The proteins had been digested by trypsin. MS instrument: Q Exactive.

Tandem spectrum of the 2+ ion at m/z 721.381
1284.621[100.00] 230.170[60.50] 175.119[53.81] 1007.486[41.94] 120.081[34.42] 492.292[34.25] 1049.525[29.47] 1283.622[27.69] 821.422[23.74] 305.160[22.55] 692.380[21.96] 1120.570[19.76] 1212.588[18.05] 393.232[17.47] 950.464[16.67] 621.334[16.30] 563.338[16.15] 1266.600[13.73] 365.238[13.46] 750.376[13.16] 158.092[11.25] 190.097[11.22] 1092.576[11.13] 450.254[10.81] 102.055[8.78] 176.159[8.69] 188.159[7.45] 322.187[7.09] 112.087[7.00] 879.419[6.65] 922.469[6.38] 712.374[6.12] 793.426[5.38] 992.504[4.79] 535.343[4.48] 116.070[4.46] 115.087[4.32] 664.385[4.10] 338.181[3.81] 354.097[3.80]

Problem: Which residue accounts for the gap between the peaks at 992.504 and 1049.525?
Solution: The gap comes to 57.021. The residue that fits is glycine (G), residue mass 57.021.

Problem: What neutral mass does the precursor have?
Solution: 1440.747 Da, which is the difference m/z − 1.00728 multiplied by 2.

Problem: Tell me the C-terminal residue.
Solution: Residue: arginine (R).

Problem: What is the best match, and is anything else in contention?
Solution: [+229.1629]-YGLEEEGLFR [very strong]

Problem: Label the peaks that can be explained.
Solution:
y_1: 175.119
y_2: 322.187
y_4: 492.292
y_5: 621.334
y_6: 750.376
y_7: 879.419
y_8: 992.504
y_9: 1049.525
b_1: 393.232
b_2: 450.254
b_3: 563.338
b_4: 692.380
b_5: 821.422
b_6: 950.464
b_7: 1007.486
b_8: 1120.570
y_1-17: 158.092
y_2-17: 305.160
a_1: 365.238
a_3: 535.343
a_4: 664.385
a_5: 793.426
a_6: 922.469
a_8: 1092.576
parent-18(2+): 712.374
imm(E): 102.055
imm(R-17): 112.087
imm(F): 120.081
intact tag: 230.170

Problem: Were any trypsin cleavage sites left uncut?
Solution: No site was missed.